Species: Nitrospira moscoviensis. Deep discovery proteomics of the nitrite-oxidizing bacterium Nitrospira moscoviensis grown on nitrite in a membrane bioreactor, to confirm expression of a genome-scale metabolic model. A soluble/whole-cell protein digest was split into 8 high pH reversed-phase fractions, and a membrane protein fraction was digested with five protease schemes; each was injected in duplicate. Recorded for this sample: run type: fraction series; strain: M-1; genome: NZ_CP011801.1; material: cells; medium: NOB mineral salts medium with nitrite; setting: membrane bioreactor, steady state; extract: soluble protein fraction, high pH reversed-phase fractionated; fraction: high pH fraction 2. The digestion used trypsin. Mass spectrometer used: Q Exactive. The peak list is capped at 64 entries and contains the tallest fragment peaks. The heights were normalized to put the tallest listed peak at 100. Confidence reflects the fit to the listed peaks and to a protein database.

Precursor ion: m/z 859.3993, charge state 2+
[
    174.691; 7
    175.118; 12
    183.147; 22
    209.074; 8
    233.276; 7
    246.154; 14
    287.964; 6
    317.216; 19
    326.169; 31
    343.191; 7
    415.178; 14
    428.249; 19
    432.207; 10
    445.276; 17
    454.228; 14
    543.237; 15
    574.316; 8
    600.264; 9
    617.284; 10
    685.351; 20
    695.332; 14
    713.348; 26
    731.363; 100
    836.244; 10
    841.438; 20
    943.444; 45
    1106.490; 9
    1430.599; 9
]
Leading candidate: SAPIDQYPDPTASEAR, fairly high, 90%
Molecular formula: C73H112N20O28; Monoisotopic mass: 1716.7955 Da; Precursor error: -6.7 ppm; Intensity explained: 50%; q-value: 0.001; Protein's organism: Nitrospira moscoviensis; Neutral mass: 1716.784 Da
Interpreted peaks: {"y1": 175.12, "y2": 246.15, "y7": 731.36, "y9": 943.44, "y6-NH3": 617.28, "y7-H2O": 713.35, "int(PID)": 326.17, "int(PIDQ)": 454.23}